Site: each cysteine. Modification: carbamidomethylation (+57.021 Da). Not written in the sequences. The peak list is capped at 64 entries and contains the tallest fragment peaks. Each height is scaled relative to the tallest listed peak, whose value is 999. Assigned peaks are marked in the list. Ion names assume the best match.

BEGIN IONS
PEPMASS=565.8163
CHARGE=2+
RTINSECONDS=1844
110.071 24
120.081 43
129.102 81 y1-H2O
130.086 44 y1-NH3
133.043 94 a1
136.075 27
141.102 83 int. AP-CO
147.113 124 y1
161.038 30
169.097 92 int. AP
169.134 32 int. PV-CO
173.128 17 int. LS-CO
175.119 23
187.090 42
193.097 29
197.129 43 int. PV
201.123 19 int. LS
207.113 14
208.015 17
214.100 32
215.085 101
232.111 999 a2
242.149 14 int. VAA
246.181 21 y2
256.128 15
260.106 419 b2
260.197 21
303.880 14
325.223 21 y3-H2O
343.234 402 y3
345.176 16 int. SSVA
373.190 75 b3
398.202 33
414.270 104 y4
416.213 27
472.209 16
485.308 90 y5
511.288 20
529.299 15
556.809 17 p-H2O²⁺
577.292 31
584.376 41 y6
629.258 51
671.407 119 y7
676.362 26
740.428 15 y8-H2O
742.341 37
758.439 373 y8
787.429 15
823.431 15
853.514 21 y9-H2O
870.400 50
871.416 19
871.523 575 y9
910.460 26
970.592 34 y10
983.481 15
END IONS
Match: CVLSSVAAPVK
Assignment confidence: firm
Mods: only the fixed ones
Molecular formula: C49H87N13O15S
Precursor mass error: +1.3 ppm
Explained intensity: 83%
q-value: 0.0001
Observed mass: 1129.618 Da
Order not fixed by the main ion series: none
Likely interfering peptide: GYSFVTTAER, charge 2, m/z 565.78; its peaks: y1 175.119, y5 577.292, y6 676.362, y7 823.431, y8 910.460

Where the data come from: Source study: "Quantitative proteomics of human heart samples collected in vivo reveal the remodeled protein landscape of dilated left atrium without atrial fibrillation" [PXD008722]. Sample origin: Homo sapiens. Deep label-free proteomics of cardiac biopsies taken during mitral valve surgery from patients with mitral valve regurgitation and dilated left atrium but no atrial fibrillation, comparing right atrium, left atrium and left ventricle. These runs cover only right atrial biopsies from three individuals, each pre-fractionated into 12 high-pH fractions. Sample conditions: material: right atrium biopsy; clinical group: mitral valve regurgitation; fraction: 7. The proteins were cleaved with trypsin. The fragmentation method was HCD, and the measurements were made on Q Exactive.